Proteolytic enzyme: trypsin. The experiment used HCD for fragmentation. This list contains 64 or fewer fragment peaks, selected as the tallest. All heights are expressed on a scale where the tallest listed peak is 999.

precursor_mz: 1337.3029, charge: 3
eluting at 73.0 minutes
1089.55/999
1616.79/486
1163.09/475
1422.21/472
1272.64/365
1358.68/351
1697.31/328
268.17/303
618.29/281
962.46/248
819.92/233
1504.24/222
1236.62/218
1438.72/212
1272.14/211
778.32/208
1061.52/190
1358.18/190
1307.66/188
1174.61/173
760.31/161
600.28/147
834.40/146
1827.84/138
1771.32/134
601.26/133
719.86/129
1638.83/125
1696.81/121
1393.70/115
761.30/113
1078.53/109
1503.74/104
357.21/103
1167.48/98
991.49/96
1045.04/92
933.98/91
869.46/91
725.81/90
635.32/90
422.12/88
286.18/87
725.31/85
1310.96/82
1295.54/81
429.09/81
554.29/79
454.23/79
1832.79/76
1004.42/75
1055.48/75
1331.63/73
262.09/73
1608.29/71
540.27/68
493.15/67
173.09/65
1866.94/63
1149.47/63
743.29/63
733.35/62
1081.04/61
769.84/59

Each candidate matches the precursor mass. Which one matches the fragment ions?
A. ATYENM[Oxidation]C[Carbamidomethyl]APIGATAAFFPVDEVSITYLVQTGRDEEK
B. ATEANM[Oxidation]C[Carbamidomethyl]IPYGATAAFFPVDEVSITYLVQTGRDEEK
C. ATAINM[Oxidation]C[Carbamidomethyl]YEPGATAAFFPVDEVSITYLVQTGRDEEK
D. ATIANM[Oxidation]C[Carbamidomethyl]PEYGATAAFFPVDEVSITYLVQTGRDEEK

ATIANM[Oxidation]C[Carbamidomethyl]PEYGATAAFFPVDEVSITYLVQTGRDEEK (D). Matched ions (b and y): 25 for A, 27 for B, 30 for C and 33 for D.

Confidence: high
Ion assignments:
733.35 → y6
834.40 → y7
962.46 → y8
1061.52 → y9
1174.61 → y10
1438.72 → y12
719.86 → y12++
1638.83 → y14
819.92 → y14++
869.46 → y15++
1866.94 → y16
933.98 → y16++
991.49 → y17++
1089.55 → y19++
1163.09 → y20++
1236.62 → y21++
1272.14 → y22++
1307.66 → y23++
1358.18 → y24++
1393.70 → y25++
1422.21 → y26++
1503.74 → y27++
1616.79 → y29++
1696.81 → y30++
173.09 → b2
286.18 → b3
357.21 → b4
618.29 → b6
778.32 → b7
1004.42 → b9
1167.48 → b10
1295.54 → b12
1832.79 → b17
1081.04 → y19-NH3++
1608.29 → y29-NH3++
268.17 → b3-H2O
454.23 → b5-NH3
554.29 → b6-CH4SO
600.28 → b6-H2O
601.26 → b6-NH3
760.31 → b7-H2O
761.30 → b7-NH3
1149.47 → b10-H2O
1331.63 → parent-NH3+++
262.09 → internal NM[Oxidation]
422.12 → internal NM[Oxidation]C[Carbamidomethyl]
493.15 → internal ANM[Oxidation]C[Carbamidomethyl]
540.27 → internal PVDEV
1272.64 → y22++ iso1
1358.68 → y24++ iso1
1504.24 → y27++ iso1
1697.31 → y30++ iso1